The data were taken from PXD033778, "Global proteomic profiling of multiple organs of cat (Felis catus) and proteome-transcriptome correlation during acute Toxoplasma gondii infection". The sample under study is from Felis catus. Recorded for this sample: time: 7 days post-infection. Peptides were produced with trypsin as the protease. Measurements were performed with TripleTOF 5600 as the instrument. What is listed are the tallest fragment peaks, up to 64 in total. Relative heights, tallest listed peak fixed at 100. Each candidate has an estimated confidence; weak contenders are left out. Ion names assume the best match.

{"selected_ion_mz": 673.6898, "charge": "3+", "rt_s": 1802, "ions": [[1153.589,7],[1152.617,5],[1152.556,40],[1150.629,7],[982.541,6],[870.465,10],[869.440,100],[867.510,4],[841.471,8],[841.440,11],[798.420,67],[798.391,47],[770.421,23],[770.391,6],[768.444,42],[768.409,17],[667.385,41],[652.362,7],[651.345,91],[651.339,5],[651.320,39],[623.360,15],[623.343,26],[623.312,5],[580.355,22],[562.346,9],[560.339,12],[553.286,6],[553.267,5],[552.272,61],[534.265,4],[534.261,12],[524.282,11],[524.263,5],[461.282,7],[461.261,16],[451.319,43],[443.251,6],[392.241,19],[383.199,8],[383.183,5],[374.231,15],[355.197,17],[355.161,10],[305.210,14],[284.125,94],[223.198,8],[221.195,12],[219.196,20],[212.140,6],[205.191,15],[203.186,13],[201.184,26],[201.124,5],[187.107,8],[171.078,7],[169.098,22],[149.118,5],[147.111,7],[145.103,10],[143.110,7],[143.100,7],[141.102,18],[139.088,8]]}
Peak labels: {"y1 +K[iTRAQ8plex]": 451.319, "y2 +E": 580.355, "y3 +S": 667.385, "y4 +T": 768.444, "y5 +V": 867.510, "y6 +D": 982.541, "y8 +PA": 1150.629, "b1 +[iTRAQ8plex]-S": 392.241, "b2 +C[Carbamidomethyl]": 552.272, "b3 +V": 651.345, "b4 +F": 798.420, "b5 +A": 869.440, "b8 +PAD": 1152.556, "y2-H2O": 562.346, "b2-H2O": 534.265, "a2": 524.282, "a3": 623.343, "a4": 770.421, "internal AP-CO": 141.102, "internal AP": 169.098, "internal VT": 201.124, "internal PAD": 284.125, "internal APAD": 355.161, "tag ion": 305.210}
Sequence: [iTRAQ8plex]-SC[Carbamidomethyl]VFAPADVTSEK[iTRAQ8plex]
Probability: 99%
Could also be: none
Molecular formula: C74[13C]14H143N21[15N]2O28S
Error: -6.3 ppm
Explained intensity: 63%
Bonds covered: 11 of 12
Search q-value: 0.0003
Source protein: Ketoreductase domain-containing protein (HSD17B10, A0ABI7W894)
Protein positions: 57-69
Taxon: Felis catus
Observed mass: 2018.048 Da
Residues whose order the peaks leave open: P6-A7